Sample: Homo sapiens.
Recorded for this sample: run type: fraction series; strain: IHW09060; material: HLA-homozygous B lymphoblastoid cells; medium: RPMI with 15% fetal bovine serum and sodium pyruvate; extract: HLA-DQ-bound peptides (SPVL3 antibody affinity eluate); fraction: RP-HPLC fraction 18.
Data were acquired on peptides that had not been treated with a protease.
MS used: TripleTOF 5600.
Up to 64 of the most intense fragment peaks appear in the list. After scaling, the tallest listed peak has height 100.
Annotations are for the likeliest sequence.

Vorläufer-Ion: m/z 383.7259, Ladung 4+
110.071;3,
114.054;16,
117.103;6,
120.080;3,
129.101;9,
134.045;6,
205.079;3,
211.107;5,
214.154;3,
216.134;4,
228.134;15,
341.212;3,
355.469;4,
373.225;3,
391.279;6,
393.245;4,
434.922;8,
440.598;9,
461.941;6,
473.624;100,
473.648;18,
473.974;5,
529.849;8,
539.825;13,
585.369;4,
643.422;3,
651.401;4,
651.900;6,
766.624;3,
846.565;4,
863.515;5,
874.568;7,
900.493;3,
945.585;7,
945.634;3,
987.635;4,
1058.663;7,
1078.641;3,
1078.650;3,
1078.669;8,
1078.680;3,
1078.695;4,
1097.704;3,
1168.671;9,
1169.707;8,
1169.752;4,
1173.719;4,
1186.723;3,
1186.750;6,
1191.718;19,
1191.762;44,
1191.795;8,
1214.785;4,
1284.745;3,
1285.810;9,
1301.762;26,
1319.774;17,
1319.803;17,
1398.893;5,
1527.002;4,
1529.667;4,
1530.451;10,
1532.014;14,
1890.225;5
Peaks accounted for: y12(3+) at 473.624; y11-H2O at 1301.762; y10 at 1191.718; y11 at 1319.774; b1 at 114.054; internal-VQ at 228.134; y9(2+) at 539.825; y11(3+) at 440.598; y11-NH3(2+) at 651.900; y1 at 134.045; y7 at 863.515; b12 at 1398.893; y12(4+) at 355.469; y10-H2O at 1173.719; internal-SK at 216.134; b6-H2O at 651.401; y2 at 205.079; y9 at 1078.641; imm. F at 120.080
Possible peptides:
1. [Acetyl]-AVQISKKRKFVAD	high, 98%
Error: -8.9 ppm
Intensity explained: 47%
Bond coverage: 7 of 12
Source protein: Small ribosomal subunit protein uS3 (RPS3, P23396)
Species: Homo sapiens
Observed mass: 1530.874 Da
Order not fixed by the main ion series: S5-K6, K7-V11